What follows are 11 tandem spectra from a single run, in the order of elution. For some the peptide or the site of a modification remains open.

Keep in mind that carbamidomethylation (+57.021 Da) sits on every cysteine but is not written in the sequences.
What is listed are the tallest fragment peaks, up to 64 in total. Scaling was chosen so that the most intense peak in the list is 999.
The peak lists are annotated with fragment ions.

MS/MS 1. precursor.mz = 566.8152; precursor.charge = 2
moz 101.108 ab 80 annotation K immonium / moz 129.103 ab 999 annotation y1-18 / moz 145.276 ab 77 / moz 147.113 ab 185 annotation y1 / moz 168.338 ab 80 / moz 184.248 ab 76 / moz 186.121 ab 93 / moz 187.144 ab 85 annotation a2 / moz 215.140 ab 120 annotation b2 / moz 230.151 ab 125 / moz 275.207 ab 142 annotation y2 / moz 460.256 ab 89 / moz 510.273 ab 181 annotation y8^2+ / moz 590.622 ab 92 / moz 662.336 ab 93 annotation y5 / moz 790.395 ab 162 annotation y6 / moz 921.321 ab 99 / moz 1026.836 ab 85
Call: LTKQEEEKK
Confidence in the match: secure
Alternative assignments: none
Modifications: none; Calculated monoisotopic mass: 1131.6136 Da; Matched intensity: 71%; Bond coverage: 6 of 8

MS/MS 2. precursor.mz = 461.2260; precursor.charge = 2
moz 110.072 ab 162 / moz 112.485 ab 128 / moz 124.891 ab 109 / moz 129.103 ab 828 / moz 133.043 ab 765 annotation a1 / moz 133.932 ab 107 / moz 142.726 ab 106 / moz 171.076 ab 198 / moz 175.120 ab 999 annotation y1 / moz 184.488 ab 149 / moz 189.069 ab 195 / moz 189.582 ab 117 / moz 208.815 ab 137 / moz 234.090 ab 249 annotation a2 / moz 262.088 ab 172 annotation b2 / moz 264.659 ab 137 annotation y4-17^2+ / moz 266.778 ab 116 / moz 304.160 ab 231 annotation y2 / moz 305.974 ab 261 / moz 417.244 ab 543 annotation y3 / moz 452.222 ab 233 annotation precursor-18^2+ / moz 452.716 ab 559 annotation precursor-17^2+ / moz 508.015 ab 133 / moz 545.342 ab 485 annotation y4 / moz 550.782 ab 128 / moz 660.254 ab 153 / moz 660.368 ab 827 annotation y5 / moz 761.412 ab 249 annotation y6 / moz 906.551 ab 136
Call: CTDKLER
Confidence in the match: secure
Alternative assignments: none
Modifications: only the fixed ones; Calculated monoisotopic mass: 920.4386 Da; Matched intensity: 63%; Bond coverage: 6 of 6

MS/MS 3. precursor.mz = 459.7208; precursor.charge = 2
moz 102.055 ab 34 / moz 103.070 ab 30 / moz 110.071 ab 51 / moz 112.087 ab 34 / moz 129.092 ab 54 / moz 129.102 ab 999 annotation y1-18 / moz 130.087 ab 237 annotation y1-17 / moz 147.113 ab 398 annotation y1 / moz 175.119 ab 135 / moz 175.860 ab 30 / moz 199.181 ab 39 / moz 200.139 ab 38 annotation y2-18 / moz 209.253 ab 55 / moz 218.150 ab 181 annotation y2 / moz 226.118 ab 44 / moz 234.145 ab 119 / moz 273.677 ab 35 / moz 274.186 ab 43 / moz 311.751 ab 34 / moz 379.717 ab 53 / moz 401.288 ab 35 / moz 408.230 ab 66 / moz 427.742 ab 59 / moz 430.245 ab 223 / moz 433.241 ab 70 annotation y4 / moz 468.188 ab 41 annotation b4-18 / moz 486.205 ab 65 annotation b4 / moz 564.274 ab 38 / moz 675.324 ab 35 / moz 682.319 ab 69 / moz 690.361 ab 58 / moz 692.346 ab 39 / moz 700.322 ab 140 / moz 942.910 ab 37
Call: [-17.0265]-QDKMTNAK
Confidence in the match: secure
Alternative assignments: none
Modifications: cyclisation to pyroglutamate on the N-terminus; Calculated monoisotopic mass: 917.4277 Da; Matched intensity: 56%; Bond coverage: 3 of 7

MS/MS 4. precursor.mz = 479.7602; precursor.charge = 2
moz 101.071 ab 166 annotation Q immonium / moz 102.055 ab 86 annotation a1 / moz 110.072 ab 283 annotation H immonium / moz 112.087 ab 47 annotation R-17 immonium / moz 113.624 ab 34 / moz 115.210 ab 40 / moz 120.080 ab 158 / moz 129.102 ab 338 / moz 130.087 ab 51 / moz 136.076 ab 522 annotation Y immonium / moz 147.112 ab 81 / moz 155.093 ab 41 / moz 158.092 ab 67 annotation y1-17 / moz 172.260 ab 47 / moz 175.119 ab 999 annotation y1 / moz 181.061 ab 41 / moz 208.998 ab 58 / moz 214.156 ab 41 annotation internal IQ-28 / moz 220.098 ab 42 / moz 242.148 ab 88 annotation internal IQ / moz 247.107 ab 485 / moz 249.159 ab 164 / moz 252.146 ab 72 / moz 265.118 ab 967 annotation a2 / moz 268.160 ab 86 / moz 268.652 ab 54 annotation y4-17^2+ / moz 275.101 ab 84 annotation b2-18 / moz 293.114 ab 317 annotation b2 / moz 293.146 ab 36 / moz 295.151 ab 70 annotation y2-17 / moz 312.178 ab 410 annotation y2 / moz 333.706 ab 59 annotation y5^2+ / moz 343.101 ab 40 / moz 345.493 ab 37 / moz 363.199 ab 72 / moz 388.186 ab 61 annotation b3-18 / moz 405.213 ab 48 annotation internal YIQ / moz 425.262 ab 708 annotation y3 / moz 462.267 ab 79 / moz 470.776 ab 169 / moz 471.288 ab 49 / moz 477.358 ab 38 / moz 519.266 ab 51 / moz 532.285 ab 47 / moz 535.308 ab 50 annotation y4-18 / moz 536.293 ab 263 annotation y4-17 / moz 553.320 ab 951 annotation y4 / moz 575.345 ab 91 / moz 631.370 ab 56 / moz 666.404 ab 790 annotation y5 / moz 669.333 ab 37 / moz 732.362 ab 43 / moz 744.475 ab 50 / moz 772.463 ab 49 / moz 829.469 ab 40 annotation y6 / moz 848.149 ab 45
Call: EYIQLHR
Confidence in the match: secure
Alternative assignments: none
Modifications: none; Calculated monoisotopic mass: 957.5032 Da; Matched intensity: 72%; Bond coverage: 6 of 6

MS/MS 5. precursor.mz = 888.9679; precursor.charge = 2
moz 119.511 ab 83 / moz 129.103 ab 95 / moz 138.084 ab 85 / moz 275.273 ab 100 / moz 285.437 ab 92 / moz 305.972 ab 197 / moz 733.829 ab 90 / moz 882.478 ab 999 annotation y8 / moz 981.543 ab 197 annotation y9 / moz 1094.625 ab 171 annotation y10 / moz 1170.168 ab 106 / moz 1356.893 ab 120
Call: FYEDKIVPIGQPSQR
Confidence in the match: uncertain
Alternative assignments: none

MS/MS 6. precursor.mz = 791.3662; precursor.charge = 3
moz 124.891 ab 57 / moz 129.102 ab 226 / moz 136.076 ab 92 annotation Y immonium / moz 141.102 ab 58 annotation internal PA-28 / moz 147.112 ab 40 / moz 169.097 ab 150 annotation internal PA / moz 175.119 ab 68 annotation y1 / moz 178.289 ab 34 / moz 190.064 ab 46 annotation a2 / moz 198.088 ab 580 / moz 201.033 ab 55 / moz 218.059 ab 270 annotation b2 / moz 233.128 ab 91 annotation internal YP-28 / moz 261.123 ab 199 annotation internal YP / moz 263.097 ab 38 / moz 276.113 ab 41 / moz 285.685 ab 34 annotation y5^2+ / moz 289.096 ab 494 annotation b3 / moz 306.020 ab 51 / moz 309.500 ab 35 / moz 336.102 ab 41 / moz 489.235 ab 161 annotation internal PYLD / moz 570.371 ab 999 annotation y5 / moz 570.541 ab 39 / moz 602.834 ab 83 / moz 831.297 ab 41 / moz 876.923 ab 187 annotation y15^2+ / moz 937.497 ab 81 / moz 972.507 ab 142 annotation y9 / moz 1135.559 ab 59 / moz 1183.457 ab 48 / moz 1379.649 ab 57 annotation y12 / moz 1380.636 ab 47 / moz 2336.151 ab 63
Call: GCAYPAPYLDEYGETDPGLKR
Confidence in the match: probable
Alternative assignments: none
Modifications: only the fixed ones; Calculated monoisotopic mass: 2371.0791 Da; Matched intensity: 65%; Bond coverage: 7 of 20

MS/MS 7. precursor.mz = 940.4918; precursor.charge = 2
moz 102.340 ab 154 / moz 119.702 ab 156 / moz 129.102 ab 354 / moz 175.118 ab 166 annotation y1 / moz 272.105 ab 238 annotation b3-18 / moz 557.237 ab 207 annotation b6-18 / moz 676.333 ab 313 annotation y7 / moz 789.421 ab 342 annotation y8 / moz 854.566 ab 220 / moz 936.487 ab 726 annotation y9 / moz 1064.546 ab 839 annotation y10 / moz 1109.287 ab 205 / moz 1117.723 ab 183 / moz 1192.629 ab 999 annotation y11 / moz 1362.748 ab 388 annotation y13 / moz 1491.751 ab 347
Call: GMTVEGLKQFIAAQGSSR
Confidence in the match: probable
Alternative assignments: none
Modifications: none; Calculated monoisotopic mass: 1878.9622 Da; Matched intensity: 72%; Bond coverage: 7 of 17

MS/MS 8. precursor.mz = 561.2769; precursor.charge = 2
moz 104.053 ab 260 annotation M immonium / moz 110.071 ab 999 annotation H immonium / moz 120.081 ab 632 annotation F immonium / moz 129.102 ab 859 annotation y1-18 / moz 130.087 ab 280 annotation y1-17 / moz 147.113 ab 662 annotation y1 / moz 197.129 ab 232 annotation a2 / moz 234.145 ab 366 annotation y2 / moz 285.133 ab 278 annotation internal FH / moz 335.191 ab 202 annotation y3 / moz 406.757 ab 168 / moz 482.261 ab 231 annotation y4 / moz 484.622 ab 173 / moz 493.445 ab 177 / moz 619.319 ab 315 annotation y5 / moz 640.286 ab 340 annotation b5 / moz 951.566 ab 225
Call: [-17.0265]-QLMFHFTSK
Confidence in the match: secure
Alternative assignments: none
Modifications: cyclisation to pyroglutamate on the N-terminus; Calculated monoisotopic mass: 1120.5376 Da; Matched intensity: 88%; Bond coverage: 5 of 8

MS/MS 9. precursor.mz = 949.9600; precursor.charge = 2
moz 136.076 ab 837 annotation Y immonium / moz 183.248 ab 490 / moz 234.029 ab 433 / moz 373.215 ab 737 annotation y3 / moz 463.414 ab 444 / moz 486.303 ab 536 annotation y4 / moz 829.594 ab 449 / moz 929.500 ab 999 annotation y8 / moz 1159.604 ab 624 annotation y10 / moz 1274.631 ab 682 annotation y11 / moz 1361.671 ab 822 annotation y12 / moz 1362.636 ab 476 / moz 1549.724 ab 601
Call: SSYSLSDMVSNIELPTR
Confidence in the match: probable
Alternative assignments: none
Modifications: none; Calculated monoisotopic mass: 1897.9091 Da; Matched intensity: 64%; Bond coverage: 6 of 16

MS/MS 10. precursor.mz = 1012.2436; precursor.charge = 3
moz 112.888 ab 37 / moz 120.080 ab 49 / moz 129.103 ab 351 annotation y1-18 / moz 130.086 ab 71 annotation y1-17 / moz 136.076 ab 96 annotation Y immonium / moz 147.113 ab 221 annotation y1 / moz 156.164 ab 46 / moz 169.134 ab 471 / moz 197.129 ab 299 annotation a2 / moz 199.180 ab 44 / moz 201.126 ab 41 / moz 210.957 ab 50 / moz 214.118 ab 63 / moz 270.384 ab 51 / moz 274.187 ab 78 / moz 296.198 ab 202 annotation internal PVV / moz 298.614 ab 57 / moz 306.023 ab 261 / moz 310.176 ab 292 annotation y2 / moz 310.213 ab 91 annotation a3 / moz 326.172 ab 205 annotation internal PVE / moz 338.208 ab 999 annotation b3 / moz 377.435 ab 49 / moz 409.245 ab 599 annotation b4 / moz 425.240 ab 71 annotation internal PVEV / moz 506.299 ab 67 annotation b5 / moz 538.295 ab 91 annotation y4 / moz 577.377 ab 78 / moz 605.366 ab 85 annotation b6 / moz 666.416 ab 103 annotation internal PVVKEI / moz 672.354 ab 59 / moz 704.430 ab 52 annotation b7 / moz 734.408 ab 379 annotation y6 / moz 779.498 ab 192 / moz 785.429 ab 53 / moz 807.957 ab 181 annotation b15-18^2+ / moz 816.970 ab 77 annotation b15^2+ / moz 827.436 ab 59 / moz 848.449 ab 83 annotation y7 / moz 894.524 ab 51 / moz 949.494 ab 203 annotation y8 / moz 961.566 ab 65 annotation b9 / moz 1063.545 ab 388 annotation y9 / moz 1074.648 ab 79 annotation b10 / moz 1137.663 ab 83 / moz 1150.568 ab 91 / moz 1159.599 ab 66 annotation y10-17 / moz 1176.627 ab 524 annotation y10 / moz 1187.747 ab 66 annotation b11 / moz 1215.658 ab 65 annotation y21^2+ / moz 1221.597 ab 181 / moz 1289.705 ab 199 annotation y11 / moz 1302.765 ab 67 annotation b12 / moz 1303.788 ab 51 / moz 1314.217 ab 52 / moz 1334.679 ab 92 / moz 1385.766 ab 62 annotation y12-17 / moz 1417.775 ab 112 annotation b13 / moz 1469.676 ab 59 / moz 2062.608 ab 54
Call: [-17.0265]-QLLAPVVKEIIDDKSLIINTNPVEVYK
Confidence in the match: secure
Alternative assignments: none
Modifications: cyclisation to pyroglutamate on the N-terminus; Calculated monoisotopic mass: 3033.7002 Da; Matched intensity: 73%; Bond coverage: 20 of 26

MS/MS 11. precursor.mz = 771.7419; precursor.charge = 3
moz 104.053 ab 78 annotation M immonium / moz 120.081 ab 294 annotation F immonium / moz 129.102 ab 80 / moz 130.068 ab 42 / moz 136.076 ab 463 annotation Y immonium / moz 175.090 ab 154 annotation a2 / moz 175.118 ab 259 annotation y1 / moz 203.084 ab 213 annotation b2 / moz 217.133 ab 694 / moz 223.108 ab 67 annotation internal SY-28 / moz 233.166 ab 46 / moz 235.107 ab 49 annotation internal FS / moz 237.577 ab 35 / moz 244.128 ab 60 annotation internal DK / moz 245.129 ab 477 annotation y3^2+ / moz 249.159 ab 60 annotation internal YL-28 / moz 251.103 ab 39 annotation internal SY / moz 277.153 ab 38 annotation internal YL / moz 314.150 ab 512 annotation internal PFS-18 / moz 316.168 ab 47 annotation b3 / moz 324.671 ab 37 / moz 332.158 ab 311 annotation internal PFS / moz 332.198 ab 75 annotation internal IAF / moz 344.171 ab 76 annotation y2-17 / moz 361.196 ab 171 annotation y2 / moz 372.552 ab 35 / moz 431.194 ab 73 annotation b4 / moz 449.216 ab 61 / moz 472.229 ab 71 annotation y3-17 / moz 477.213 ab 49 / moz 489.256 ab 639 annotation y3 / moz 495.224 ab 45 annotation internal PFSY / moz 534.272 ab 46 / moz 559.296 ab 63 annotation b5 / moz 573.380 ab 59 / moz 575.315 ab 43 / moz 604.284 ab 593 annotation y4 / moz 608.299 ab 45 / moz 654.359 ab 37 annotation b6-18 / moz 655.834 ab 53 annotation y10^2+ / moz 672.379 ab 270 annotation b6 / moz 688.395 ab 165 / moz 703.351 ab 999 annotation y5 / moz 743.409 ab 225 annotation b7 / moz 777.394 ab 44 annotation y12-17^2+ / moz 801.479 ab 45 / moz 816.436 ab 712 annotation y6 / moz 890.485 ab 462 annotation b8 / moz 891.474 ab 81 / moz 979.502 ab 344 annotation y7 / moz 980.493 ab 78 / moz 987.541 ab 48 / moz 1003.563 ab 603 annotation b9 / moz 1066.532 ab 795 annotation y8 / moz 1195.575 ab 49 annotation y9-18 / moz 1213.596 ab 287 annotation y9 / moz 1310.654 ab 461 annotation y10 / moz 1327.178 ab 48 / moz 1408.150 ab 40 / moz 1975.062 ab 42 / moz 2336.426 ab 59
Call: MALDKIAFIPFSYLVDQWR
Confidence in the match: secure
Alternative assignments: none
Modifications: none; Calculated monoisotopic mass: 2312.2027 Da; Matched intensity: 85%; Bond coverage: 17 of 18

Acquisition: The origin of the sample is Homo sapiens. Biopsies homogenised in RIPA with inhibitors; pools of five per outcome separated by SDS-PAGE, lanes cut into horizontal slices, in-gel reduction, alkylation and trypsin digestion; nano-UHPLC-MS/MS on Q Exactive HF, label-free. Experimental condition: run type: fraction series; material: kidney cortex biopsy, pooled; fraction: gel slice 05. The enzyme used for digestion was trypsin. Measured on Q Exactive HF.